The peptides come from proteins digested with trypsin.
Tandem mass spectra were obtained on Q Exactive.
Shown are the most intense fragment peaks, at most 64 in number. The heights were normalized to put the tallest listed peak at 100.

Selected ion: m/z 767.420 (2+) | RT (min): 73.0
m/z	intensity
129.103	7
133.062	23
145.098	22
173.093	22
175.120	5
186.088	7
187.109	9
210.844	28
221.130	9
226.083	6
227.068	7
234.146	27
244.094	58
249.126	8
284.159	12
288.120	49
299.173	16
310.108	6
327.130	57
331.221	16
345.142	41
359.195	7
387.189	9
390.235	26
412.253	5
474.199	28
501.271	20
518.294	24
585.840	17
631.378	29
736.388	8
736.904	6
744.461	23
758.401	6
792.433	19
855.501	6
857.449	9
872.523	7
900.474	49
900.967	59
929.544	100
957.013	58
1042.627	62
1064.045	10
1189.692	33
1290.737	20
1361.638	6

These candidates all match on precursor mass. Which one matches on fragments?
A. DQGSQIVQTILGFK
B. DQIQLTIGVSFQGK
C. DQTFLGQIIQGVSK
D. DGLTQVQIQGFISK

Which one? C, DQTFLGQIIQGVSK. The b and y ions that match come to 2 for A, 2 for B, 12 for C and 2 for D.

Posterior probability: 99%
Fragment matches: y_1-H2O+ = 129.103, internal-GQ = 186.088, internal-VS = 187.109, internal-TF-CO = 221.130, b_2-H2O+ = 226.083, b_2-NH3+ = 227.068, y_2+ = 234.146, b_2+ = 244.094, internal-TF = 249.126, internal-LGQ = 299.173, b_3-H2O+ = 327.130, b_3+ = 345.142, y_4+ = 390.235, internal-LGQI = 412.253, b_4-H2O+ = 474.199, y_5-NH3+ = 501.271, y_5+ = 518.294, y_6+ = 631.378, y_7+ = 744.461, y_8-NH3+ = 855.501, y_8+ = 872.523, y_9+ = 929.544, y_10+ = 1042.627, y_11+ = 1189.692, y_12+ = 1290.737